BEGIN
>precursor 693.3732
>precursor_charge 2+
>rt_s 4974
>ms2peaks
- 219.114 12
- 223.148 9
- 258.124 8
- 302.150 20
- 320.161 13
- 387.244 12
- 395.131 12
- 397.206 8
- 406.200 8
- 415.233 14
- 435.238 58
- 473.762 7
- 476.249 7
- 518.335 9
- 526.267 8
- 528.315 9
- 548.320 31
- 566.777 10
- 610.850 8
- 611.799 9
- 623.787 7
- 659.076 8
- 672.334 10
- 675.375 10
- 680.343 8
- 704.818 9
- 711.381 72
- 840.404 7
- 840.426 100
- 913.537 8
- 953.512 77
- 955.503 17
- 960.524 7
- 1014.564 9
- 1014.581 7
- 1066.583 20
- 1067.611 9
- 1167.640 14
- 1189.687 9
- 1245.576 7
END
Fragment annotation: 435.238 -> y3, 548.320 -> y4, 711.381 -> y5, 840.426 -> y6, 953.512 -> y7, 1066.583 -> y8, 1167.640 -> y9, 219.114 -> b2, 320.161 -> b3, 675.375 -> b6, 302.150 -> b3-H2O, 415.233 -> b4-H2O, 528.315 -> b5-H2O, 406.200 -> int. LEY
Call: FATILEYLPYR, probability 99%
Modifications: none
Elemental formula: C68H100N14O17
Precursor mass error: -5.2 ppm
Intensity explained: 67%

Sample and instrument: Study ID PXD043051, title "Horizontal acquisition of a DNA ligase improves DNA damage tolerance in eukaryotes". organism=Adineta vaga. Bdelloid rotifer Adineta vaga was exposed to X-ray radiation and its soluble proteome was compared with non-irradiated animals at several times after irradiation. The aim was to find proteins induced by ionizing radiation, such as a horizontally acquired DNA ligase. Sample details: material: whole animal soluble protein extract. Proteins were proteolysed with trypsin. The instrument used was timsTOF Pro.